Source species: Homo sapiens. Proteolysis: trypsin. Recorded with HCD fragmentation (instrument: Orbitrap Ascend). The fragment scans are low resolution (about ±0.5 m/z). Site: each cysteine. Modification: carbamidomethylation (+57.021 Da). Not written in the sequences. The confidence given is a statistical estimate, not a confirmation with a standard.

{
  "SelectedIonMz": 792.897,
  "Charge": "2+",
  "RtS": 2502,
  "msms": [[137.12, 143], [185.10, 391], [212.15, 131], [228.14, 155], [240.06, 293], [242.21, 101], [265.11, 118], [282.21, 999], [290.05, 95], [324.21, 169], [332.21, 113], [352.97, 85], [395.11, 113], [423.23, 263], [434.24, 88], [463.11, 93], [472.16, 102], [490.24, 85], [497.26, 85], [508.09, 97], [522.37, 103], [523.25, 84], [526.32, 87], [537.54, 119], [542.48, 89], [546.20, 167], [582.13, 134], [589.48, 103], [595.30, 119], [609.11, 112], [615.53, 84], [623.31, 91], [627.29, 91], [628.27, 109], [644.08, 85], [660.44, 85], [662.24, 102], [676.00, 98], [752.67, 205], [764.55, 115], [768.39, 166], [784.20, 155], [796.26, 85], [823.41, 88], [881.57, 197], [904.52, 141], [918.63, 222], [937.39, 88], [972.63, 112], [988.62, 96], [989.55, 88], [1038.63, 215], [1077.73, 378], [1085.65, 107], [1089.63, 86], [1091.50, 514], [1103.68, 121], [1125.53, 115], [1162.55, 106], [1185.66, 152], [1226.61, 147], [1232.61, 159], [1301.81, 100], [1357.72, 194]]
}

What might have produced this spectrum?
EYGASPVLSQGVDPR[+10.0083]
Confidence: 99%

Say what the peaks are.
mz,ion
282.21,y2
185.10,y1
1077.73,y10
881.57,y8
768.39,y7
784.20,p-H2O 2+
904.52,b9
265.11,a2 or y2-NH3
332.21,b3-H2O
1089.63,b11
490.24,b5-H2O

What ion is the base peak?
m/z 282.21 is due to y2, that is, the last 2 residues (PR), charge 1+.

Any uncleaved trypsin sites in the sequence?
Missed sites: 0.

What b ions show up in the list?
b9 and b11.

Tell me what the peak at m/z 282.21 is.
The peak at m/z 282.21 is assigned to y2, which represents the last 2 residues (PR), charge 1+.